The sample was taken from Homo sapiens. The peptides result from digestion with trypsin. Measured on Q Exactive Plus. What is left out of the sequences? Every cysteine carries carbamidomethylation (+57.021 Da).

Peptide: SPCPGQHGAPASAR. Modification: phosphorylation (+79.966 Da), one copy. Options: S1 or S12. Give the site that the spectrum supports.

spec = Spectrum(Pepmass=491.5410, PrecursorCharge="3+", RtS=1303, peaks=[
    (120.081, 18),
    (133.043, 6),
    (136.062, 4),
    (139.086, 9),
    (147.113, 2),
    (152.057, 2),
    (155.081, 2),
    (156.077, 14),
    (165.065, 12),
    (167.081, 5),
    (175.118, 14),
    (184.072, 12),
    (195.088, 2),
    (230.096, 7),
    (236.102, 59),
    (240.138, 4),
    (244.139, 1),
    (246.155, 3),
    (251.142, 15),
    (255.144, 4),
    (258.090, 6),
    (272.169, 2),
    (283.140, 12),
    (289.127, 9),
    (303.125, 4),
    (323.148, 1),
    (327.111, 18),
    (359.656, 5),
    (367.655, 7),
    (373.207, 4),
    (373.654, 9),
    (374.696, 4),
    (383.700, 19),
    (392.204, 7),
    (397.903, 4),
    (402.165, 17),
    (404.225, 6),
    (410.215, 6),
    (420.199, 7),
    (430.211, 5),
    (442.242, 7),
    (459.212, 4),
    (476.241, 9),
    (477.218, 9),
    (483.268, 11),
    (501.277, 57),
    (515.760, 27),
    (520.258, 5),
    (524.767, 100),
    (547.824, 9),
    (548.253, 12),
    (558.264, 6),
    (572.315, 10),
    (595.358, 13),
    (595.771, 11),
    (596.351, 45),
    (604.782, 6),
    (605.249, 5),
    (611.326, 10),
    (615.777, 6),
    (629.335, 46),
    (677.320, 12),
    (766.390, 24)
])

There is a fit between y5 at 501.277, y11^2 at 524.767 and y7 at 629.335 and S1, and none between y5 at 501.277, y11^2 at 524.767 and y7 at 629.335 and S12. With the modification at S1, the peptide reads S(ph)PCPGQHGAPASAR.

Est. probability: 99%
Assigned peaks:
y1: 175.118
y2: 246.155
y4: 404.225
y5: 501.277
y5^2: 251.142
y6: 572.315
y7: 629.335
y8: 766.390
y8^2: 383.700
y10^2: 476.241
y11^2: 524.767
y12^2: 604.782
y5-H2O: 483.268
y7-H2O: 611.326
y8-H2O^2: 374.696
y11-H2O^2: 515.760
y12-H2O^2: 595.771
b2-H3PO4: 167.081
b3-H3PO4: 327.111
b7-H3PO4^2: 373.654
b8-H3PO4^2: 402.165
int. PG: 155.081
int. HG: 195.088
int. PC-CO: 230.096
int. PC: 258.090
int. PGQ: 283.140
int. GQH: 323.148
int. PGQH: 420.199
int. PGQHG: 477.218
int. PGQHGA: 548.253
imm. C(cam): 133.043